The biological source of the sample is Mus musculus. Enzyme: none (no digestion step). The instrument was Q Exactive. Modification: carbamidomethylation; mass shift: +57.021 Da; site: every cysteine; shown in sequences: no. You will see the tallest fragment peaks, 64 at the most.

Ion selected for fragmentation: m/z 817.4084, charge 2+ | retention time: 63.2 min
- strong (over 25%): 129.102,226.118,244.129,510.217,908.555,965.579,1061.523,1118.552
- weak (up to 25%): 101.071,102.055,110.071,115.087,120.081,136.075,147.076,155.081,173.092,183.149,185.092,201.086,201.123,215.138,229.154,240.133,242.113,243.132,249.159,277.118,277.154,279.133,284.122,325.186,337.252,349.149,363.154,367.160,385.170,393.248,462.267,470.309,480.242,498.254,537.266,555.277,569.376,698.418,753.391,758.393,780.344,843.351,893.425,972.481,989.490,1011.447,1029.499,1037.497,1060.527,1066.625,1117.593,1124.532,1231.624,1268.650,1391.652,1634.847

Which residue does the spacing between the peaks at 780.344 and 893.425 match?
Peak-to-peak difference 113.081; matches leucine or isoleucine (L/I), residue mass 113.084.

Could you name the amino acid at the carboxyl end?
Alanine (A).

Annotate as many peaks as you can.
y6 = 780.344, y7 = 893.425, y9 = 1061.523, y10 = 1118.552, y11 = 1231.624, b2 = 201.086, b12 = 1268.650, b3-H2O = 284.122, b4-H2O = 385.170, b5-H2O = 498.254, b6-H2O = 555.277, a1 = 102.055, a2 = 173.092, internal GPA = 226.118, immonium F = 120.081

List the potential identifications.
{"EATTLGPALREEFEA": "99%"}

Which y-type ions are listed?
y6, y7, y9, y10 and y11.

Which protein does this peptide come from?
Ras GTPase-activating-like protein IQGAP2 (Iqgap2, Q3UQ44), residues 668 to 682.

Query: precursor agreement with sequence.
Expected m/z 817.4070; deviation +1.7 ppm.